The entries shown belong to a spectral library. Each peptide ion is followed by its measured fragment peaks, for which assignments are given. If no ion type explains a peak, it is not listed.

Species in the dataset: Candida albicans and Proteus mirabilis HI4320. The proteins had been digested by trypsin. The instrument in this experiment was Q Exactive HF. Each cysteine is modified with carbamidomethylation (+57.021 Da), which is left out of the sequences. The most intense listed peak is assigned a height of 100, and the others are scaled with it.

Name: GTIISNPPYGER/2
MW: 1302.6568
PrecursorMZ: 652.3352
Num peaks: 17
136.075 17 imm(Y)
141.066 6 b2-H2O
159.076 7 b2
175.119 40 y1
187.144 5 internal-TI-CO
201.122 8 internal-IS
215.140 5 internal-TI
254.150 65 b3-H2O
272.160 11 b3
361.184 5 y3
544.243 8 internal-PPYGE
621.296 17 y5
701.328 21 y6-NH3
718.352 100 y6
832.388 18 y7
919.425 59 y8
1032.509 16 y9
Estimated probability: 99%

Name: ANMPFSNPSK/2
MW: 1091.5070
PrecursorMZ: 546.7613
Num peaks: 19
120.081 25 imm(F)
129.103 47 y1-H2O
130.087 15 y1-NH3
147.113 24 y1
158.092 16 a2
169.061 38 b2-NH3
185.092 9 internal-PS
186.088 100 b2
234.145 10 y2
245.129 20 internal-PF
300.101 6 b3-NH3
313.187 8 y3-H2O
331.198 43 y3
332.159 6 internal-PFS
445.241 10 y4
446.203 18 internal-PFSN
532.275 18 y5
679.338 19 y6
776.395 47 y7
Estimated probability: 99%

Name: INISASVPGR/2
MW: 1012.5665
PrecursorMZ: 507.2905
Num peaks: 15
155.081 14 internal-PG
158.092 24 y1-NH3
175.119 77 y1
183.113 38 internal-IS-H2O
200.139 40 a2
201.123 24 internal-IS
211.107 21 b2-NH3
228.134 87 b2
312.167 61 y3-NH3
329.193 39 y3
515.293 27 y5
586.333 35 y6
673.362 100 y7
786.447 36 y8
900.481 16 y9
Estimated probability: 99%

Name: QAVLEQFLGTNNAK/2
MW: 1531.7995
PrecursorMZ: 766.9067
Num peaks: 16
120.081 100 imm(F)
129.102 40 y1-H2O
130.086 24 y1-NH3
147.113 34 y1
172.108 48 a2
182.092 21 b2-H2O
200.102 61 b2
218.150 17 y2
281.162 21 b3-H2O
282.145 33 b3-NH3
299.171 67 b3
332.193 16 y3
446.238 36 y4
604.304 47 y6
717.389 32 y7
864.455 28 y8
Estimated probability: 99%

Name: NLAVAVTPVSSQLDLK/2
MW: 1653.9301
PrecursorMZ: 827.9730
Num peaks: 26
129.102 22 y1-H2O
130.087 15 y1-NH3
143.118 10 internal-AV-CO
147.113 22 y1
169.134 11 internal-PV-CO
171.113 21 internal-AV
183.113 14 internal-VT-H2O
197.129 10 internal-PV
200.139 49 a2
201.124 20 internal-VT
211.108 16 b2-NH3
228.134 100 b2
229.118 41 internal-LD
242.150 13 internal-QL
260.197 20 y2
282.145 15 b3-NH3
284.162 10 internal-PVS
299.171 89 b3
398.240 20 b4
469.281 11 b5
488.309 12 y4
499.251 10 internal-PVSSQ
790.427 17 y7
986.550 31 y9
1087.593 20 y10
1257.705 15 y12
Estimated probability: 99%